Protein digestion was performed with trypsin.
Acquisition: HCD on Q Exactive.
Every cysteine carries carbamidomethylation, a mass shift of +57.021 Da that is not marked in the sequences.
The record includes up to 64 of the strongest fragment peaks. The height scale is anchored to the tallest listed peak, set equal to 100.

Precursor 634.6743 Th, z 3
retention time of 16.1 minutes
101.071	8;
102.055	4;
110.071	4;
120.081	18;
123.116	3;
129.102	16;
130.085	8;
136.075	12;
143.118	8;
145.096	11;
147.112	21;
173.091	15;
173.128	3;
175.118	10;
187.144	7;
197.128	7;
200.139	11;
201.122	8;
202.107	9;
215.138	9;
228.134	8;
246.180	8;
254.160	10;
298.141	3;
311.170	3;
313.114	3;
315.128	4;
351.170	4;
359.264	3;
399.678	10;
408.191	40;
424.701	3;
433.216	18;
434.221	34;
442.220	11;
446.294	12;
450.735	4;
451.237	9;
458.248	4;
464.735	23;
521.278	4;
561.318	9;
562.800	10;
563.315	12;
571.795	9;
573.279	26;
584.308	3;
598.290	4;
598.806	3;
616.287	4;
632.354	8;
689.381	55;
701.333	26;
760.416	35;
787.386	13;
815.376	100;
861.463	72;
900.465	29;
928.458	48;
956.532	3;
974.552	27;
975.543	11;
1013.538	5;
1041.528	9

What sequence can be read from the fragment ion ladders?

The neutral mass is 1901.001 Da for the 3+ precursor at m/z 634.6743.

y series, C-terminal residue first, counted from water plus a proton (19.018):
y1 147.112: +128.094 = K
y2 246.180: +99.068 = V
y3 359.264: +113.084 = L/I
y4 446.294: +87.030 = S
y5 561.318: +115.024 = D
y6 632.354: +71.036 = A
y7 689.381: +57.027 = G
y8 760.416: +71.035 = A
y9 861.463: +101.047 = T
y10 974.552: +113.089 = L/I
From the last y ion to the intact peptide (MH+): 927.46 = an unread stretch

b fragments, read from the N-terminus, starting with one proton (1.007):
b2 254.160: +253.153 = a gap (could be P + R, in either order)
b4 458.248: +204.088 = a gap (could be F + G, in either order)
b5 573.279: +115.031 = D
b6 701.333: +128.054 = Q
b7 815.376: +114.043 = N
b8 928.458: +113.082 = L/I
b9 1041.528: +113.070 = L/I

These steps get as far as [253.153 Da][204.088 Da]DQNLLTAGADSLVK, leaving the gaps open. L = Leu or Ile.

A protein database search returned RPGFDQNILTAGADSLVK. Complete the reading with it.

- RP: calculated 253.154, observed 253.153
- GF: calculated 204.090, observed 204.088
Total: 1901.001 Da calculated, 1901.001 Da from the precursor.

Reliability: 99%
Fragment ions: Q immonium (101.071), F immonium (120.081), y1-18 (129.102), y1-17 (130.085), internal-TA-28 (145.096), y1 (147.112), internal-TA (173.091), internal-SL-28 (173.128), internal-NI-28 (200.139), internal-SL (201.122), y4-17^2+ (215.138), internal-NI (228.134), y2 (246.180), b2 (254.160), internal-AGAD (315.128), b6^2+ (351.170), y3 (359.264), b7-17^2+ (399.678), b7^2+ (408.191), y4 (446.294), b4 (458.248), b8^2+ (464.735), b9^2+ (521.278), y5 (561.318), b10-18^2+ (562.800), b10^2+ (571.795), b5 (573.279), b11-17^2+ (598.806), y6 (632.354), y7 (689.381), b6 (701.333), y8 (760.416), b7 (815.376), y9 (861.463), a8 (900.465), b8 (928.458), y10-18 (956.532), y10 (974.552), b9 (1041.528)